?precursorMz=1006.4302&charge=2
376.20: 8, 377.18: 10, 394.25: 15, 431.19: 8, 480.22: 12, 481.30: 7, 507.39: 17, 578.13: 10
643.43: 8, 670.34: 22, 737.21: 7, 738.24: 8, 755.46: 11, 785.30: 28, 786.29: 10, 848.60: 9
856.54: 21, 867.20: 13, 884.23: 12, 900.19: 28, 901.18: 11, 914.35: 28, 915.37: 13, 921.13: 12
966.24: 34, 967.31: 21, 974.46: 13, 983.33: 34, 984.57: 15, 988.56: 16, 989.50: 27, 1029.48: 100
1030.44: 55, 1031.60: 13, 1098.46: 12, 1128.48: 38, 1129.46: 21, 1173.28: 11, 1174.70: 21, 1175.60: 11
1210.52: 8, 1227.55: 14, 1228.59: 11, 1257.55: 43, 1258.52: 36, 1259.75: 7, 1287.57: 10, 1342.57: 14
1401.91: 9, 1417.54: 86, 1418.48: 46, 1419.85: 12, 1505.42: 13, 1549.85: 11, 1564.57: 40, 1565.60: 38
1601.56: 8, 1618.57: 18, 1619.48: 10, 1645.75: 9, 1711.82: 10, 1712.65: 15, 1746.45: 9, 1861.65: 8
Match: GNEFFC[+57.0215]EVDEDYIQDK[+4.0251]
Match confidence: 0.99
PTMs: carbamidomethylation on C6 and a SILAC label on K16; Calculated monoisotopic mass: 2010.8455 Da; Backbone bonds with an ion: 13 of 15; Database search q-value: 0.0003; Neutral mass: 2010.846 Da; Order not fixed by the main ion series: G1-N2, Q14-D15
Fragment annotation: y(3)-H2O at 376.20, y(3)-NH3 at 377.18, y(3) at 394.25, b(4)-NH3 at 431.19, y(4) at 507.39, b(5)-NH3 at 578.13, y(5) at 670.34, b(6)-H2O at 737.21, b(6)-NH3 at 738.24, y(6) at 785.30, y(6) M+1 at 786.29, y(13)++ at 856.54, b(7)-NH3 at 867.20, b(7) at 884.23, y(7) at 914.35, y(7) M+1 at 915.37, y(14)++ at 921.13, b(8)-NH3 at 966.24, b(8)-NH3 M+1 at 967.31, b(8) at 983.33, y(8) at 1029.48, y(8) M+1 at 1030.44, b(9) at 1098.46, y(9) at 1128.48, y(9) M+1 at 1129.46, b(10) at 1227.55, b(10) M+1 at 1228.59, y(10) at 1257.55, y(10) M+1 at 1258.52, b(11) at 1342.57, y(11) at 1417.54, y(11) M+1 at 1418.48, b(12) at 1505.42, y(12) at 1564.57, y(12) M+1 at 1565.60, b(13)-NH3 at 1601.56, b(13) at 1618.57, b(13) M+1 at 1619.48, y(13) at 1711.82, b(15) at 1861.65

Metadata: Species of origin: Homo sapiens. Sample details: strain: Flp-In T-REx 293; material: cells; time: 3 h induction. Proteins were digested with trypsin. The mass spectrometer used for acquisition was LTQ Orbitrap Elite. MS2 resolution: low (0.5 m/z tolerance).